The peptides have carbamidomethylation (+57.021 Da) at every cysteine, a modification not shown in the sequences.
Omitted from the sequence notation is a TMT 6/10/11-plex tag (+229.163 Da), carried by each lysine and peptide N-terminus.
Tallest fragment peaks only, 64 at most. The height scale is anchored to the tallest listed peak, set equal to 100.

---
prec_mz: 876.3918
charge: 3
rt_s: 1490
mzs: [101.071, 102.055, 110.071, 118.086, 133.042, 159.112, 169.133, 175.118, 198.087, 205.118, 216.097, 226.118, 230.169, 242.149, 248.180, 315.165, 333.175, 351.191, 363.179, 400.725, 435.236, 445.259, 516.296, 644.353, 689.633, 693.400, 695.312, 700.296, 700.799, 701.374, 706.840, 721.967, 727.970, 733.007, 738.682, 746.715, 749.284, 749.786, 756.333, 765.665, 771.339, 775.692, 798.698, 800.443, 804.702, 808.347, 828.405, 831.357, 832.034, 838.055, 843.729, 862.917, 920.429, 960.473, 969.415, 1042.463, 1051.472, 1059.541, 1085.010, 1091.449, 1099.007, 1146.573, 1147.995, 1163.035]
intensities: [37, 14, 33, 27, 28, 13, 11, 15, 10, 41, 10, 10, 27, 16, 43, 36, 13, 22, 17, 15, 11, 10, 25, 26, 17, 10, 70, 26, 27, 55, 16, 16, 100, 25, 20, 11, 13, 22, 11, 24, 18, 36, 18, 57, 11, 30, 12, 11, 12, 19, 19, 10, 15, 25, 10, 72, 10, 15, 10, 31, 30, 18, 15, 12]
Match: NTAQGVCVSHESRS[+79.9663]DEDLQSV 0.70; alternatively NTAQGVCVSHES[+79.9663]RSDEDLQSV 0.30
The doubt is over which residue is modified.
Taxon: Danio rerio | Measured neutral mass: 2626.154 Da
Peak identities (best match):
mz,ion
101.07,immonium Q
102.06,immonium E
110.07,immonium H
118.09,y1
133.04,immonium C(cam)
198.09,internal-QS-H2O
205.12,y2
216.10,internal-QS
230.17,whole tag
242.15,internal-LQ
315.17,y3-H2O
333.18,y3
445.26,b2
516.30,b3
644.35,b4
701.37,b5
706.84,b11++
800.44,b6
828.41,b13++
843.73,p-H3PO4+++
862.92,b14-H3PO4++
920.43,b15-H3PO4++
960.47,b7
969.42,b15++
1042.46,b17-H3PO4++
1059.54,b8
1091.45,b17++
1099.01,b18-H3PO4++
1146.57,b9
1148.00,b18++
1163.04,b19-H3PO4++

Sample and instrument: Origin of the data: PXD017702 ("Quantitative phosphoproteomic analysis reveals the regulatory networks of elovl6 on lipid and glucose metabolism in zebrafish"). The sample is from Danio rerio. Sample conditions: material: liver; extract: IMAC phosphopeptide enrichment; tmt mix: wild type and elovl6 knockout livers. The digestion used trypsin. Mass spectrometer Q Exactive Plus, fragmentation HCD.